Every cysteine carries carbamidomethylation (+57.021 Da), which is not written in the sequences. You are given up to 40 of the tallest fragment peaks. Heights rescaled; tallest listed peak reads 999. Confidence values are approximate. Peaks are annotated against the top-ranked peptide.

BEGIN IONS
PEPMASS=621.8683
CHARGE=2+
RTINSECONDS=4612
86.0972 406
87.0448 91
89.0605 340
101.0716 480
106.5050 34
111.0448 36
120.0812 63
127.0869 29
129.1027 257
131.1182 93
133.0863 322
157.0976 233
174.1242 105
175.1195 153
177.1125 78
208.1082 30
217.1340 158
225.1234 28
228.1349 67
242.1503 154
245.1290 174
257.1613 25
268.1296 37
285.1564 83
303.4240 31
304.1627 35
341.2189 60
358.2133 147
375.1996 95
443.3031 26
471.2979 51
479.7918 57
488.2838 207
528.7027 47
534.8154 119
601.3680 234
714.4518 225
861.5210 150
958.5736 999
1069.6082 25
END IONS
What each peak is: 175.1195 is y(1) +R, 304.1627 is y(2) +E, 375.1996 is y(3) +A, 488.2838 is y(4) +L, 601.3680 is y(5) +I, 714.4518 is y(6) +L, 861.5210 is y(7) +F, 958.5736 is y(8) +P, 479.7918 is y(8)(2+), 157.0976 is b(1) +[+43.0058]-L, 285.1564 is b(2) +Q, 1069.6082 is y(9)-NH3, 534.8154 is y(9)-H2O(2+), 268.1296 is b(2)-NH3, 129.1027 is a(1), 257.1613 is a(2), 217.1340 is int PF-CO, 245.1290 is int PF, 358.2133 is int PFL, 471.2979 is int PFLI, 86.0972 is imm L/I, 101.0716 is imm Q, 120.0812 is imm F
Top hit: [+43.0058]-LQPFLILAER (0.90)
PTMs: carbamylation on the N-terminus
Matched intensity: 74%
Bond coverage: 9 of 9
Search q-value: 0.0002
Protein match: D-3-phosphoglycerate dehydrogenase (serA, A0A0S4KUY6)
Position in protein: 334-343

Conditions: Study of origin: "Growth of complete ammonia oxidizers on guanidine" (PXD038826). Sample from Candidatus Nitrospira inopinata. Digestion was done with trypsin. Precursors were fragmented using HCD; instrument: Q Exactive HF.